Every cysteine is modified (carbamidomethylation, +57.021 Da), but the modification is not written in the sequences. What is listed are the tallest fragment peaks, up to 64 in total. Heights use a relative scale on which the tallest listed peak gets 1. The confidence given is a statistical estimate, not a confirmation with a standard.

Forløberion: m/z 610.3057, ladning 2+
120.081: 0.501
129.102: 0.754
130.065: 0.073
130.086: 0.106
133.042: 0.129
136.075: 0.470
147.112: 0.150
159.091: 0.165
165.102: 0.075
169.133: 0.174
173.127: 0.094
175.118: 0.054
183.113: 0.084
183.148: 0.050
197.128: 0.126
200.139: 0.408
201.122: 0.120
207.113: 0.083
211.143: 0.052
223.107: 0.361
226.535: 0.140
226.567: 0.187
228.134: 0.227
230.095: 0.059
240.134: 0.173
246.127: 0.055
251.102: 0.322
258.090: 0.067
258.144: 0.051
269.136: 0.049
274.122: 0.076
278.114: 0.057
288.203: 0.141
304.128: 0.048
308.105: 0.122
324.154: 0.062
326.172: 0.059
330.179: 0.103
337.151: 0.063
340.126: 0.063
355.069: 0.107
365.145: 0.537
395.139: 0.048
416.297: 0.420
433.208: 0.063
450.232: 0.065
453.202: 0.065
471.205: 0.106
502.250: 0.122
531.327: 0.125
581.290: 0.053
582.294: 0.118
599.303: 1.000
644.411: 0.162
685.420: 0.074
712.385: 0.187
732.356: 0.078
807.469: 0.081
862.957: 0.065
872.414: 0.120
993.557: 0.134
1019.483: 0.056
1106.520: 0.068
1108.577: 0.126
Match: LSFCLPPEEK
ID confidence: confident
Calculated monoisotopic mass: 1218.5955 Da
Error: +1.1 ppm
Bond coverage: 7 of 9
Organism: Fervidobacterium pennivorans
Measured neutral mass: 1218.597 Da
Identified fragments:
  120.08 immonium F
  129.10 y1-H2O
  130.09 y1-NH3
  133.04 immonium C(cam)
  147.11 y1
  173.13 a2
  183.11 b2-H2O
  201.12 b2
  258.14 y2-H2O
  324.15 int. PPE
  330.18 b3-H2O
  395.14 int. SFC
  502.25 y4
  581.29 y5-H2O
  599.30 y5
  712.39 y6
  872.41 y7
  1019.48 y8
  1106.52 y9

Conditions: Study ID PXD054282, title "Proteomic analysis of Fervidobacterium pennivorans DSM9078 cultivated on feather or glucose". The specimen is from Fervidobacterium pennivorans DSM 9078. Sample details: strain: DSM 9078; genome: CP003260. Digestion was done with trypsin. Tandem mass spectra were obtained on Orbitrap Exploris 480.